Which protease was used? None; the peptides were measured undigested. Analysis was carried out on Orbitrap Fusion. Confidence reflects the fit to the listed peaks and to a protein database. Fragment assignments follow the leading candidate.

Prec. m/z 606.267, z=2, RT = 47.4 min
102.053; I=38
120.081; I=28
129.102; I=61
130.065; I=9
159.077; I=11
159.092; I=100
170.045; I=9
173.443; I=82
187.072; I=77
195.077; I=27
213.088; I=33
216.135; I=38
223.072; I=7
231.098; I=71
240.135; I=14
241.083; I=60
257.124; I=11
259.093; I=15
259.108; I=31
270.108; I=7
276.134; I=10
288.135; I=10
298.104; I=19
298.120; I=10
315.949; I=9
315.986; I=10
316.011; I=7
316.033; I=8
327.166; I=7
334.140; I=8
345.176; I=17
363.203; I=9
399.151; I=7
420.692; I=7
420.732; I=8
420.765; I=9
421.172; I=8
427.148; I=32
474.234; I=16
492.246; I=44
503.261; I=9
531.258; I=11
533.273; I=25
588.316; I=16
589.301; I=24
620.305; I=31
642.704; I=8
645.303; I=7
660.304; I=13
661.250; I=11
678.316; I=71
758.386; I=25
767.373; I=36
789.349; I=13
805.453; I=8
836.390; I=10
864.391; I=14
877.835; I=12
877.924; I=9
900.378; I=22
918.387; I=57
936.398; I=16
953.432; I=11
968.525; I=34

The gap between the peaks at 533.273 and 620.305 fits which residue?
The residue matching the gap of 87.032 is serine (S), residue mass 87.032.

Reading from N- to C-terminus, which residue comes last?
A, that is, alanine.

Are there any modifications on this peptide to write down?
Negative.

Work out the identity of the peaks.
276.134 → y2 +WA
533.273 → y4 +KE
620.305 → y5 +S
767.373 → y6 +F
953.432 → y8 +GE
259.093 → b2 +EE
936.398 → b8
241.083 → b2-H2O
298.104 → b3-H2O
427.148 → b4-H2O
661.250 → b6-H2O
789.349 → b7-H2O
918.387 → b8-H2O
231.098 → a2
327.166 → internal SKE-H2O
334.140 → internal GEF
345.176 → internal SKE
363.203 → internal FSK
421.172 → internal GEFS
492.246 → internal EFSK
531.258 → internal SKEW
120.081 → imm. F
159.092 → imm. W

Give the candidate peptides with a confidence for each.
EEGEFSKEWA
P(correct): 99%
Close rivals: none